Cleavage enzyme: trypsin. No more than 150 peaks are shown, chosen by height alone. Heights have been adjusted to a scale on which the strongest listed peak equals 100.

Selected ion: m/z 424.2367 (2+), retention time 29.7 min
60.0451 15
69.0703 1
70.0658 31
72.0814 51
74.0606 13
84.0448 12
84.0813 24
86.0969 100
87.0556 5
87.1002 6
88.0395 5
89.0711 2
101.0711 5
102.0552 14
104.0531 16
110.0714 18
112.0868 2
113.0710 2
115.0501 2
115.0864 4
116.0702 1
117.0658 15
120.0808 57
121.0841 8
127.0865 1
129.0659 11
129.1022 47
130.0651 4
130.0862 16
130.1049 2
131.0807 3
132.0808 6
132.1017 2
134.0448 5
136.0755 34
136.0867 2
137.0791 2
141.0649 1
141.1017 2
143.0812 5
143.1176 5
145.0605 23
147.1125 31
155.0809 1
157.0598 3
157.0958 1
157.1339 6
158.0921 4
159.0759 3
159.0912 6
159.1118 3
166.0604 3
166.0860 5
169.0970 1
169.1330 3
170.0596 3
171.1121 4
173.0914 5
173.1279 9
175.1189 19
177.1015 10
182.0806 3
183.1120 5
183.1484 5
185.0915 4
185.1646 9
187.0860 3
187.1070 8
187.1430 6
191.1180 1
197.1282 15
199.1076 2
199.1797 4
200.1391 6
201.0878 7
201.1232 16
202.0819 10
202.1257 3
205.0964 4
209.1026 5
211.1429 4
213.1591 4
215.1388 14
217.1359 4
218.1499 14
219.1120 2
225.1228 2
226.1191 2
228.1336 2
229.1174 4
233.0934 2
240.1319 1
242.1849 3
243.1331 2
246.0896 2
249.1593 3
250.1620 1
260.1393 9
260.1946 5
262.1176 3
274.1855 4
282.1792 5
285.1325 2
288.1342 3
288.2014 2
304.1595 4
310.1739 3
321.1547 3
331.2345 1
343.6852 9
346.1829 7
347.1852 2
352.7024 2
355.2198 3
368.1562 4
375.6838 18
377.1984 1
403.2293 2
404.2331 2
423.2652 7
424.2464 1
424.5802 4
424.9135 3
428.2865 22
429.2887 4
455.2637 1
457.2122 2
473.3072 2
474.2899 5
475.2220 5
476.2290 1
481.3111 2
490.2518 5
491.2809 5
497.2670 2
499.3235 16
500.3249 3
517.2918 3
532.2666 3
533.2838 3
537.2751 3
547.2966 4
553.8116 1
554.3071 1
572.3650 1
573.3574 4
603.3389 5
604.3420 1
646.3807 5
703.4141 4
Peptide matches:
- SGGFAPLAK | near certain, 99%
Mods: none | Formula: C39H62N10O11 | Theoretical neutral mass: 846.4600 Da | Share of listed intensity explained: 43% | Bonds covered: 7 of 8 | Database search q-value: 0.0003 | Precursor neutral mass: 846.459 Da | Order not shown by the fragments: S1-G2
Fragment annotation:
* 147.1125 = y1 +K
* 218.1499 = y2 +A
* 331.2345 = y3 +L
* 428.2865 = y4 +P
* 499.3235 = y5 +A
* 703.4141 = y7 +GF
* 145.0605 = b2 +SG
* 202.0819 = b3 +G
* 129.1022 = y1-H2O
* 130.0862 = y1-NH3
* 200.1391 = y2-H2O
* 201.1232 = y2-NH3
* 60.0451 = a1
* 117.0658 = a2
* 262.1176 = GGF internal
* 282.1792 = APL internal
* 70.0658 = P immonium
* 84.0813 = K-NH3 immonium
* 86.0969 = L/I immonium
* 120.0808 = F immonium
* 87.1002 = L/I immonium isotope
* 121.0841 = F immonium isotope
* 130.1049 = y1-H2O isotope
* 202.1257 = y2-NH3 isotope
* 429.2887 = y4 isotope
* 500.3249 = y5 isotope